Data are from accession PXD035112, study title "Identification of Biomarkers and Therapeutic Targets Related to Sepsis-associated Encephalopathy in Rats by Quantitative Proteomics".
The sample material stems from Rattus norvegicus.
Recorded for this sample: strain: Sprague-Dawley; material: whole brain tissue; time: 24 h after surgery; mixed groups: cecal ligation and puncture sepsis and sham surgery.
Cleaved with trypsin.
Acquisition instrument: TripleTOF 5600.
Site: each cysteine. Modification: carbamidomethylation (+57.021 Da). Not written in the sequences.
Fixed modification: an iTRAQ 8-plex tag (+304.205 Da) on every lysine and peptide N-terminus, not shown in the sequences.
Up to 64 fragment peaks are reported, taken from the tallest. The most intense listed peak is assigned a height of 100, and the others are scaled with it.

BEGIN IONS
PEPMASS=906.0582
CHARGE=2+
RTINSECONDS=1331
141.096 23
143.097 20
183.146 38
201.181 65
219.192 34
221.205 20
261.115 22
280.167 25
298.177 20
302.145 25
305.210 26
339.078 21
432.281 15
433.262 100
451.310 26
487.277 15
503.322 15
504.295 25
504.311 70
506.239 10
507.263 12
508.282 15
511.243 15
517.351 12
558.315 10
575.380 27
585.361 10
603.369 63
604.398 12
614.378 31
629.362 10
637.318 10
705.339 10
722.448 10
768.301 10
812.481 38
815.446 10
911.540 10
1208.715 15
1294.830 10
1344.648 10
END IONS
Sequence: QAVPISVPTYK, probability 99%
Theoretical neutral mass: 1810.0814 Da; Precursor mass error: +11.3 ppm; Matched intensity: 47%; Backbone bonds with an ion: 7 of 10; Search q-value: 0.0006; Neutral mass: 1810.102 Da
What each peak is: 298.177 (internal-PIS), 305.210 (whole tag), 433.262 (b1), 451.310 (y1), 487.277 (b2-NH3), 504.311 (b2), 575.380 (a3), 585.361 (b3-H2O), 603.369 (b3), 614.378 (y2), 812.481 (y4), 911.540 (y5), 1208.715 (y8)